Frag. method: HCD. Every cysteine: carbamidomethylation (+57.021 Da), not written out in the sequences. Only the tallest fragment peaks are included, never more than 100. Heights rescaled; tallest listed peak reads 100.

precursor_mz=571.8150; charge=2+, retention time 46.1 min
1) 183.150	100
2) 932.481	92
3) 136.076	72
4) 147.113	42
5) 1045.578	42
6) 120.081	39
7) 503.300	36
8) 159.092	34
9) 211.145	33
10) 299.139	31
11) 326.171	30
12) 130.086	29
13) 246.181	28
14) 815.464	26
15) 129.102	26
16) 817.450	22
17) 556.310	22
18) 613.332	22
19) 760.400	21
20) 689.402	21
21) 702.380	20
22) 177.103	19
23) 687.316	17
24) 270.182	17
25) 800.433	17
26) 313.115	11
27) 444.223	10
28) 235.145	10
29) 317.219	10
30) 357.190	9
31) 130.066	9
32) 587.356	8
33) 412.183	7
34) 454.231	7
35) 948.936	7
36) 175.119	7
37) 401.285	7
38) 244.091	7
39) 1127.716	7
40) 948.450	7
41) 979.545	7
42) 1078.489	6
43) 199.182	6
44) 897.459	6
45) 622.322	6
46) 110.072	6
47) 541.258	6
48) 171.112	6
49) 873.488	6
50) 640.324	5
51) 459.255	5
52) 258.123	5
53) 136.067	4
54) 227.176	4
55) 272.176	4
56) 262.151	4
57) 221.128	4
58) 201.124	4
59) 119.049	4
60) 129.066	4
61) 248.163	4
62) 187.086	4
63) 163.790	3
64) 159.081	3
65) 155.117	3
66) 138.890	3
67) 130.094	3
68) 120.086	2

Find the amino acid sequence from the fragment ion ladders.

At charge 2+, a precursor m/z of 571.8150 gives a neutral mass of 1141.615 Da.

Here is the y series, read from the C-terminus and starting from water plus a proton (19.018):
y1 147.113: +128.095 = K
y2 246.181: +99.068 = V
y3 317.219: +71.038 = A
y4 503.300: +186.081 = W
y6 689.402: +186.102 = maybe S + V; order not shown
y7 817.450: +128.048 = Q
y8 932.481: +115.031 = D
y9 1045.578: +113.097 = L/I
Step from the last y ion to MH+: 97.04 = P

b series (read from the N-terminus; start 1.007, a proton):
b2 211.145: +210.138 = maybe L/I + P; order not shown
b3 326.171: +115.026 = D
b4 454.231: +128.060 = Q
b5 541.258: +87.027 = S
b6 640.324: +99.066 = V
b8 897.459: +257.135 = maybe A + W, or E + K, or R + T; order not shown
Final b -> MH+ less water: 227.15 = maybe A + R, or K + V; order not shown

PLDQSVWAVK is the matched peptide, and its calculated mass is 1141.613 Da. The mass differences alone cannot distinguish L from I.

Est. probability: 99%
Peak identities: 129.102: y1-H2O+, 130.086: y1-NH3+, 147.113: y1+, 159.092: Imm-W, 171.112: int(AV), 183.150: a2+, 211.145: b2+, 244.091: int(DQ), 246.181: y2+, 258.123: int(WA), 317.219: y3+, 326.171: b3+, 357.190: int(VWA), 444.223: int(SVWA), 454.231: b4+, 503.300: y4+, 541.258: b5+, 622.322: b6-H2O+, 640.324: b6+, 689.402: y6+, 800.433: y7-NH3+, 817.450: y7+, 897.459: b8+, 932.481: y8+, 1045.578: y9+